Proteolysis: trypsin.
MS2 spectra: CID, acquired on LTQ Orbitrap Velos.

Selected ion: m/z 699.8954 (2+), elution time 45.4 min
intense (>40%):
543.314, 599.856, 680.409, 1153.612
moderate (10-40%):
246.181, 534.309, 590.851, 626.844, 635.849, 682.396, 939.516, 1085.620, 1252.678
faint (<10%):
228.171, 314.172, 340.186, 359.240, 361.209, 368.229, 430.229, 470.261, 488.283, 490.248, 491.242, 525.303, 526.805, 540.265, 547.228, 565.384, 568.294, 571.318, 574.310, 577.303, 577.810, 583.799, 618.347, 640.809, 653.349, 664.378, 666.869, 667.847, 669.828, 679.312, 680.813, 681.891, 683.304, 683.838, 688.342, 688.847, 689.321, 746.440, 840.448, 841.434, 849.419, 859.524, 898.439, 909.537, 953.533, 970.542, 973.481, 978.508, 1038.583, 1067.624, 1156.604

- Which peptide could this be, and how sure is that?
  AELPEIKKEDVK
Confidence in the match: firm

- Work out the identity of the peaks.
  y(2)-H2O (228.17), y(2) (246.18), b(3) (314.17), int(ELP) (340.19), y(3) (361.21), y(4) (490.25), y(9)-H2O^2+ (534.31), b(5) (540.27), y(9)^2+ (543.31), b(10)^2+ (577.30), b(10)^2+ isotope (577.81), y(10)-H2O^2+ (590.85), y(10)^2+ (599.86), y(5) (618.35), b(11)^2+ (626.84), b(6) (653.35), y(11)^2+ (664.38), y(6) (746.44), y(7) (859.52), b(8) (909.54), b(9) (1038.58), y(9) (1085.62), b(10) (1153.61), b(11) (1252.68)

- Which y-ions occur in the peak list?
  y2, y3, y4, y5, y6, y7, y9, y10 and y11.

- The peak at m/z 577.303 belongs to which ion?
  Peak at m/z 577.303, assigned b(10)^2+: the first 10 residues (AELPEIKKED), charge 2+.

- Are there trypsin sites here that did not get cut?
  Number missed: 2, directly after K7 and K8.